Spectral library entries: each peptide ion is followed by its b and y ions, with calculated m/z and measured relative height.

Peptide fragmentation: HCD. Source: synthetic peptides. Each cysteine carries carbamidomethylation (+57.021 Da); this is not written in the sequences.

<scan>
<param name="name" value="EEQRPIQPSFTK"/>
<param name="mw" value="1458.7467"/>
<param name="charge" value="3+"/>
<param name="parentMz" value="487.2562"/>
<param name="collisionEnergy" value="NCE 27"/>
<mass_to_charge>147.113 248.160 259.092 290.160 354.190 395.229 441.227 459.258 482.261 537.309 579.314 601.338 665.859 707.372 753.389 881.448 917.509</mass_to_charge>
<RelativeIntensity>0.03 0.06 0.02 0.16 0.23 0.05 0.02 0.01 0.06 0.17 1.00 0.29 0.06 0.10 0.05 0.01 0.02</RelativeIntensity>
<ion>"y1" "y2" "b2" "y5^2" "y6^2" "y3" "b7^2" "y8^2" "y4" "y9^2" "y5" "y10^2" "y11^2" "y6" "b6" "b7" "y8"</ion>
</scan>

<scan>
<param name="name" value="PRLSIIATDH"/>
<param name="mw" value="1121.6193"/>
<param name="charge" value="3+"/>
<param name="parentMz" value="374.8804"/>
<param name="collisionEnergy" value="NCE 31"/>
<mass_to_charge>156.077 184.126 227.642 254.161 271.104 278.640 367.245 372.151 443.188 454.277 556.273 567.361 680.445</mass_to_charge>
<RelativeIntensity>1.00 0.02 0.09 0.13 0.44 0.02 0.04 0.30 0.75 0.76 0.16 0.88 0.06</RelativeIntensity>
<ion>"y1" "b3^2" "b4^2" "b2" "y2" "y5^2" "b3" "y3" "y4" "b4" "y5" "b5" "b6"</ion>
</scan>

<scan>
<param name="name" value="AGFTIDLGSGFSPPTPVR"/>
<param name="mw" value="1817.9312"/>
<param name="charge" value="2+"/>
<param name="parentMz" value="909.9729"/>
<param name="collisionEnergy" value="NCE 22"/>
<mass_to_charge>175.119 276.134 371.240 377.182 490.266 569.341 605.293 666.393 718.377 721.886 753.425 772.409 775.398 845.944 862.430 900.494 919.452 957.515 1044.547 1066.520 1101.569 1153.552 1214.653 1329.680 1442.764 1448.706 1543.812 1644.827</mass_to_charge>
<RelativeIntensity>0.06 0.02 0.20 0.09 0.07 0.03 0.16 1.00 0.15 0.03 0.36 0.05 0.09 0.02 0.08 0.15 0.04 0.24 0.20 0.12 0.64 0.35 0.16 0.33 0.07 0.08 0.01 0.03</RelativeIntensity>
<ion>"y1" "b3" "y3" "b4" "b5" "y5" "b6" "y6" "b7" "y14^2" "y7" "y15^2" "b8" "y16^2" "b9" "y8" "b10" "y9" "y10" "b11" "y11" "b12" "y12" "y13" "y14" "b15" "y15" "b17"</ion>
</scan>

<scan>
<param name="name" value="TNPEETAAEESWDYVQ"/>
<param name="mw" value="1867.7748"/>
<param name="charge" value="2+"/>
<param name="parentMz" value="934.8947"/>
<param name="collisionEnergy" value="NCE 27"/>
<mass_to_charge>147.076 216.098 246.145 409.208 442.193 524.235 571.236 672.284 710.314 743.321 797.346 814.358 926.389 943.400 1055.432 1072.443 1126.469 1159.475 1460.581 1623.645</mass_to_charge>
<RelativeIntensity>1.00 0.16 0.49 0.09 0.08 0.06 0.14 0.09 0.07 0.15 0.13 0.24 0.11 0.18 0.05 0.15 0.04 0.07 0.18 0.06</RelativeIntensity>
<ion>"y1" "b2" "y2" "y3" "b4" "y4" "b5" "b6" "y5" "b7" "y6" "b8" "y7" "b9" "y8" "b10" "y9" "b11" "b13" "b14"</ion>
</scan>

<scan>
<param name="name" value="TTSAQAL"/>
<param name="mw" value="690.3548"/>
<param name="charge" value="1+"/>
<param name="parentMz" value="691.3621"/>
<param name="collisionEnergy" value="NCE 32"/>
<mass_to_charge>132.102 203.103 290.135 331.198 361.172 489.230 560.267</mass_to_charge>
<RelativeIntensity>0.67 1.00 0.41 0.61 0.67 0.61 0.80</RelativeIntensity>
<ion>"y1" "b2" "b3" "y3" "b4" "b5" "b6"</ion>
</scan>

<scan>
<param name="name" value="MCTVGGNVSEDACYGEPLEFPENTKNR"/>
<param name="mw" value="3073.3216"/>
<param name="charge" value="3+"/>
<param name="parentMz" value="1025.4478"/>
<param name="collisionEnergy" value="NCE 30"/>
<mass_to_charge>175.119 289.162 292.078 393.126 417.257 429.725 492.194 503.259 518.305 567.781 632.347 672.849 720.280 761.390 765.881 819.349 847.413 858.443 906.381 927.428 962.947 1005.511 1020.460 1084.981 1128.497 1134.554 1150.450 1178.031 1221.487 1235.053 1247.638 1263.564 1292.074 1341.609 1344.691 1392.132 1472.148 1530.755 1693.818</mass_to_charge>
<RelativeIntensity>0.09 0.08 0.63 0.46 0.06 0.18 0.05 0.17 0.07 0.05 0.15 0.42 0.05 0.06 0.05 0.10 0.06 1.00 0.01 0.06 0.11 0.53 0.09 0.05 0.30 0.24 0.02 0.10 0.03 0.05 0.07 0.15 0.55 0.17 0.74 0.25 0.02 0.13 0.04</RelativeIntensity>
<ion>"y1" "y2" "b2" "b3" "y3" "y7^2" "b4" "y8^2" "y4" "y9^2" "y5" "y11^2" "b7" "y6" "y13^2" "b8" "y14^2" "y7" "b9" "y15^2" "y16^2" "y8" "y17^2" "y18^2" "y19^2" "y9" "b11" "y20^2" "b12" "y21^2" "y10" "y22^2" "y23^2" "y24^2" "y11" "y25^2" "y26^2" "y13" "y14"</ion>
</scan>

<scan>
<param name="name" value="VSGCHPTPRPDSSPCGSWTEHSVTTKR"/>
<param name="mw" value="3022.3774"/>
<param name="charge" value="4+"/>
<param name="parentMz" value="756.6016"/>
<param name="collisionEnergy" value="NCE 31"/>
<mass_to_charge>175.119 414.738 505.309 541.219 602.780 604.378 691.410 739.319 762.362 778.332 823.391 828.396 874.082 890.380 910.423 946.433 957.511 975.444 983.420 1058.559 1098.465</mass_to_charge>
<RelativeIntensity>0.23 0.31 0.08 0.31 0.15 0.15 0.46 0.08 0.15 0.15 0.23 1.00 0.31 0.15 0.15 0.08 0.15 0.15 0.08 0.15 0.15</RelativeIntensity>
<ion>"y1" "y7^2" "y4" "b5" "b11^2" "y5" "y6" "b7" "y20^3" "b21^3" "y14^2" "y22^3" "y23^3" "b17^2" "y16^2" "y25^3" "y8" "y26^3" "b18^2" "y9" "b20^2"</ion>
</scan>